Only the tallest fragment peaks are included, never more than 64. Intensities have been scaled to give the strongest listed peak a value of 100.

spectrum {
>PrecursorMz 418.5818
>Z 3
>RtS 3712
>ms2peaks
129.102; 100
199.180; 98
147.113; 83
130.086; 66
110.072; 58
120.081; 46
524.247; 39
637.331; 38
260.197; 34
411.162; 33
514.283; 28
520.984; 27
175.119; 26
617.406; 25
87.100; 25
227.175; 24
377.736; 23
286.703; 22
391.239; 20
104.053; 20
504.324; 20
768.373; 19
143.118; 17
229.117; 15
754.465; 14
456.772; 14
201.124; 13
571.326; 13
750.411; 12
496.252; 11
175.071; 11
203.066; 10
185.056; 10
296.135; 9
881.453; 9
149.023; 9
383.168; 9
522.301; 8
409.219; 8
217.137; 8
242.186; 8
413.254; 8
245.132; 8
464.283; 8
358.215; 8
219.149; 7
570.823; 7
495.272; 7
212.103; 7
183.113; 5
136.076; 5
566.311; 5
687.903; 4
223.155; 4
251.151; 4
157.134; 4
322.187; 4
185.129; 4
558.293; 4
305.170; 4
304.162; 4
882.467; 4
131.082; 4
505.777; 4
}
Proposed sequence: LLDSAHIIMLK (very strong)
Mods: none
Precursor mass error: +1.8 ppm
Cleavages seen: 10 of 10
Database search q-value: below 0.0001
Taxon: Myxococcus xanthus
Stretches of unproven order: none
Ion assignments: 147.113 [y1 +K], 260.197 [y2 +L], 391.239 [y3 +M], 504.324 [y4 +I], 617.406 [y5 +I], 754.465 [y6 +H], 377.736 [y6^2+], 413.254 [y7^2+ +A], 456.772 [y8^2+ +S], 514.283 [y9^2+ +D], 570.823 [y10^2+ +L], 227.175 [b2 +LL], 637.331 [b6], 750.411 [b7 +I], 129.102 [y1-H2O], 130.086 [y1-NH3], 242.186 [y2-H2O], 199.180 [a2], 175.071 [int(DS-CO)], 185.056 [int(DS-H2O)], 201.124 [int(LD-CO)], 203.066 [int(DS)], 217.137 [int(IM-CO)], 223.155 [int(HI-CO)], 229.117 [int(LD)], 245.132 [int(IM)], 251.151 [int(HI)], 296.135 [int(SAH)], 322.187 [int(AHI)], 358.215 [int(IIM)], 409.219 [int(SAHI)], 411.162 [int(DSAH)], 495.272 [int(HIIM)], 104.053 [immonium M], 110.072 [immonium H]

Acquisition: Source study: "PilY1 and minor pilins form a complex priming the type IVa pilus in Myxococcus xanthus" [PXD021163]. The sample is from Myxococcus xanthus DK 1622. Conditions of this sample: strain: DK1622 derivative. enzyme=trypsin. Mass spectrometer: Q Exactive.